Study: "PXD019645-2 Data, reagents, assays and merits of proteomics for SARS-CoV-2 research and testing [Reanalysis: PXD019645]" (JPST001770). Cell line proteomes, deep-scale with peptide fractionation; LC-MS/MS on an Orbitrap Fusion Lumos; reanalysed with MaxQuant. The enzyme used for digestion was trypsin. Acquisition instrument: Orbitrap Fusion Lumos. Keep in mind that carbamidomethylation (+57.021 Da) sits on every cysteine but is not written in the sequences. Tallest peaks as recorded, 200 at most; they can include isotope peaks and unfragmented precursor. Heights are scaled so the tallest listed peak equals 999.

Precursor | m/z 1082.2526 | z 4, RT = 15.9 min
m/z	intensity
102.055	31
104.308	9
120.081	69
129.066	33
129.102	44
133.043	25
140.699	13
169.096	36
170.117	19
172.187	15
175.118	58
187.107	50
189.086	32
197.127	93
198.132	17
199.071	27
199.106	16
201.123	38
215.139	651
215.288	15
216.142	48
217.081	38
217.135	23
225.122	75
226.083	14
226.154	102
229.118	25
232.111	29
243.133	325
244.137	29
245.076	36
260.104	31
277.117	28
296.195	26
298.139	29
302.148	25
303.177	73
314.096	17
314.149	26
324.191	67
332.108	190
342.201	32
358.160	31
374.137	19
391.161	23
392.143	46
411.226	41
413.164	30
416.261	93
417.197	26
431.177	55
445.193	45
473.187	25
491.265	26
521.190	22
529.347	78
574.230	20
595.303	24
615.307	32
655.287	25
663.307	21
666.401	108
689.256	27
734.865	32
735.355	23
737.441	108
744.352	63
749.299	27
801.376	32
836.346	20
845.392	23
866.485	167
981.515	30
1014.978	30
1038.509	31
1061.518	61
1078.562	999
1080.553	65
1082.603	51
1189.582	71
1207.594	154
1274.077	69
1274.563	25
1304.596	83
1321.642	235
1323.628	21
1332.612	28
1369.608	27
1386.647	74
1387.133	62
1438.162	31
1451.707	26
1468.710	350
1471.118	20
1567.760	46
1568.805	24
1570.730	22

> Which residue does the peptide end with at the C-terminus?
Residue: arginine (R).

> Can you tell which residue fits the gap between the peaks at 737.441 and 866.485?
The gap comes to 129.044. The residue that fits is glutamate (E), residue mass 129.043.

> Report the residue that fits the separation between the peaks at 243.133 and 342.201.
The match is valine (V): gap 99.068, residue mass 99.068.

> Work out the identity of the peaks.
175.118 y1 | 303.177 y2 | 416.261 y3 | 529.347 y4 | 666.401 y5 | 737.441 y6 | 866.485 y7 | 981.515 y8 | 491.265 y8 2+ | 1078.562 y9 | 1207.594 y10 | 1321.642 y11 | 1468.710 y12 | 734.865 y12 2+ | 1567.760 y13 | 1014.978 y17 2+ | 1274.077 y21 2+ | 1386.647 y23 2+ | 243.133 b2 | 342.201 b3 | 1061.518 y9-NH3 | 1189.582 y10-H2O | 595.303 y10-H2O 2+ | 1304.596 y11-NH3 | 1451.707 y12-NH3 | 225.122 b2-H2O | 324.191 b3-H2O | 411.226 b4-H2O | 655.287 b6-H2O | 102.055 a1 | 215.139 a2 | 169.096 internal VS-H2O | 187.107 internal VS | 189.086 internal SE-CO | 199.071 internal SE-H2O | 199.106 internal TP | 201.123 internal DI-CO | 217.081 internal SE | 226.154 internal PK | 229.118 internal DI | 232.111 internal CV-CO | 245.076 internal ED | 260.104 internal CV | 277.117 internal FE | 302.148 internal GPF | 314.096 internal SED-H2O | 332.108 internal SED | 358.160 internal EDI | 374.137 internal EDF-H2O | 391.161 internal FNE | 392.143 internal EDF | 413.164 internal PDEA | 431.177 internal VSED | 445.193 internal SEDI | 473.187 internal DIED | 521.190 internal EDFE | 615.307 internal PKPEY | 663.307 internal PDEAHL | 744.352 internal PKPEYE | 120.081 imm F | 133.043 imm C(cam) | 216.142 a2 isotope | 244.137 b2 isotope

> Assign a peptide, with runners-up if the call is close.
EIVSEDIEDFEFTPKPEYEGPFCVFNEPDEAHLIQR
Conf.: 0.99

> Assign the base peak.
You are looking at y9 at m/z 1078.562, which corresponds to the last 9 residues (PDEAHLIQR), charge 1+.

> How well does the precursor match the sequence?
Against the calculated m/z of 1082.2519, the error is +0.6 ppm.

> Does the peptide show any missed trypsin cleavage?
No.

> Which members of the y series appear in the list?
y1, y2, y3, y4, y5, y6, y7, y8, y9, y10, y11, y12, y13, y17, y21 and y23.